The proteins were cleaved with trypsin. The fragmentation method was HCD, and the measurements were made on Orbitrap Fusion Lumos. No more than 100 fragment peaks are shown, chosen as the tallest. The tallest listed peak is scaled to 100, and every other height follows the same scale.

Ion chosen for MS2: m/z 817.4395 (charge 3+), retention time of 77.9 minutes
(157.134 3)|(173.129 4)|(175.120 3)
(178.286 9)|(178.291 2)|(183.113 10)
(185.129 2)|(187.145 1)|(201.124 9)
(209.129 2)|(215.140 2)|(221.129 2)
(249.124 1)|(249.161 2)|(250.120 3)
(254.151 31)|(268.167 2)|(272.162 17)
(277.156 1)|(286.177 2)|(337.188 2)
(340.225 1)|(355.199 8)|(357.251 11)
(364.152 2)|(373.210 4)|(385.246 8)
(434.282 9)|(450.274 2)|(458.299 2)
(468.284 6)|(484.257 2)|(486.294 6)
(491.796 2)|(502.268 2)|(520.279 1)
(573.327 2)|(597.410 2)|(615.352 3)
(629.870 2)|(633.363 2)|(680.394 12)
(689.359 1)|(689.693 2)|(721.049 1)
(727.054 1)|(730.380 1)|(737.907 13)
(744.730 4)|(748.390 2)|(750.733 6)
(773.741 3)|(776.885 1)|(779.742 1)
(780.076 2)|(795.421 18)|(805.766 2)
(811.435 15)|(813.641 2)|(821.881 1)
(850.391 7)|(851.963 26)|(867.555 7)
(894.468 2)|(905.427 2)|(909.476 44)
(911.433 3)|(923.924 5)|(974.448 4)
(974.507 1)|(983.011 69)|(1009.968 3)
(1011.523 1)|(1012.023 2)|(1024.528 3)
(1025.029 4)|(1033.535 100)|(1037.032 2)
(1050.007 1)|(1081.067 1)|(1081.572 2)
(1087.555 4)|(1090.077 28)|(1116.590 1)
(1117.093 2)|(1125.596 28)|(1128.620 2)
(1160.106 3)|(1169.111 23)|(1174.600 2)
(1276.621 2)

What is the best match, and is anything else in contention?
1. ISALTFDLDDTLYDNRPVILR | 0.99

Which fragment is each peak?
y17²⁺ at 1033.535, y16²⁺ at 983.011, y15²⁺ at 909.476, b3-H2O at 254.151, y18²⁺ at 1090.077, y19²⁺ at 1125.596, y14²⁺ at 851.963, y20²⁺ at 1169.111, y13²⁺ at 795.421, b3 at 272.162, precursor-H2O³⁺ at 811.435, y12²⁺ at 737.907, y11²⁺ at 680.394, a4 at 357.251, b2-H2O at 183.113, y7²⁺ at 434.282, b2 at 201.124, b4 at 385.246, y7 at 867.555, b5-H2O at 468.284, b5 at 486.294, y19³⁺ at 750.733, a2 at 173.129, y17-NH3²⁺ at 1025.029, int(SALT) at 373.210, int(AL-CO) at 157.134, y1 at 175.120, b6-H2O at 615.352, y17-H2O²⁺ at 1024.528, y20-H2O²⁺ at 1160.106, y5 at 597.410, y19-NH3²⁺ at 1117.093, b6 at 633.363, y9²⁺ at 573.327, y18-NH3²⁺ at 1081.572, y20³⁺+i at 780.076, int(ALT) at 286.177, int(TFD) at 364.152, y8²⁺ at 491.796, y10²⁺ at 629.870, int(LT) at 215.140, int(TF-CO) at 221.129, b7 at 748.390, int(LY-CO) at 249.161, int(ALT-H2O) at 268.167, a5 at 458.299, y9-NH3 at 1128.620, int(AL) at 185.129, y16-NH3²⁺ at 974.507, b7-H2O at 730.380, y18³⁺ at 727.054, y18-H2O²⁺ at 1081.067, y19-H2O²⁺ at 1116.590, int(LY) at 277.156, y20³⁺ at 779.742, int(TF) at 249.124, int(LT-CO) at 187.145